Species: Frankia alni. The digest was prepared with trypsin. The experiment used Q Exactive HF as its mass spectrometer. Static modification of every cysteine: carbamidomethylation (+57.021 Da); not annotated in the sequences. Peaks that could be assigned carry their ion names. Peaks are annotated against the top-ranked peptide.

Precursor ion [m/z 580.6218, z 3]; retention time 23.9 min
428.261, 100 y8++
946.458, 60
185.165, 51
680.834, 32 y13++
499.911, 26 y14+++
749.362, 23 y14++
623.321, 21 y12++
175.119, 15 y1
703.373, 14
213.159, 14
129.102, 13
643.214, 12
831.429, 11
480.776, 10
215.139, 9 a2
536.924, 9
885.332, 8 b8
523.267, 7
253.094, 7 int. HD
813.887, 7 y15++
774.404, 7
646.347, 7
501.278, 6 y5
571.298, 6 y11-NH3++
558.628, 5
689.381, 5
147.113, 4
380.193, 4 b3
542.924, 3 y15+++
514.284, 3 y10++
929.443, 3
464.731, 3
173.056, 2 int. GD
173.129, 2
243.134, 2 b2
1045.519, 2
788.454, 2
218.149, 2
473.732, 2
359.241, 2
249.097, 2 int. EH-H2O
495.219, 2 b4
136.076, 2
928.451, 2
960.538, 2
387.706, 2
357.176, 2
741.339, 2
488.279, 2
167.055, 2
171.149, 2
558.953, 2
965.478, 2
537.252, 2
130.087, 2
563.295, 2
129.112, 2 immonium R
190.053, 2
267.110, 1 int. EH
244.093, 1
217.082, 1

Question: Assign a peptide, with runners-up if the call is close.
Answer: IEHDSMGDVRVPASAR
Conf.: 99%